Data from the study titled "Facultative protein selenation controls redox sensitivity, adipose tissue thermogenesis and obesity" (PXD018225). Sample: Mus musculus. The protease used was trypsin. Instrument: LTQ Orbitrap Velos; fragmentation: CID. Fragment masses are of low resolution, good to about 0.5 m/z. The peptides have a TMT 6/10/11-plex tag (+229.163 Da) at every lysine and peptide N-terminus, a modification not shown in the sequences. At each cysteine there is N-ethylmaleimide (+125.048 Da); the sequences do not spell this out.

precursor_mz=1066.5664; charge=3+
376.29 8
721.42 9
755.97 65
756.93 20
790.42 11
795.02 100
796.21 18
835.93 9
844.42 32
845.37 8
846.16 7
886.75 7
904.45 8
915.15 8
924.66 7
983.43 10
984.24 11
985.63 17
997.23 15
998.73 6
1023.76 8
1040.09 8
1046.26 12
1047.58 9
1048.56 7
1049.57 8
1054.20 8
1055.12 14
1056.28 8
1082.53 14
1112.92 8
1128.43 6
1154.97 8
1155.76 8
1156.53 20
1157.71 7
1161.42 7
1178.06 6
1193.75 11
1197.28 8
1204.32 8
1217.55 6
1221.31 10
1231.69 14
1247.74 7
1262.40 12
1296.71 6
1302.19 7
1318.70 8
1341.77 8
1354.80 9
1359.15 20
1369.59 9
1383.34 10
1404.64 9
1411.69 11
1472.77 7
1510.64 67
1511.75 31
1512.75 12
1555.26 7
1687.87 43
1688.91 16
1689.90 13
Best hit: EAIETIVAAM(+15.99)SNLVPPVELANPENQFR
Reliability: strong
Alternative assignments: n/a
Explained intensity: 47%
Bonds covered: 7 of 26
Species: Mus musculus
Neutral mass: 3196.677 Da
Labelled peaks: y13^2 755.97, y6 790.42, b13^2 795.02, b14^2 844.42, b6 886.75, y7 904.45, b7 985.63, y21^2 1156.53, y10 1217.55, y13 1510.64, y13 13C 1511.75, b14 1687.87, b14 13C 1688.91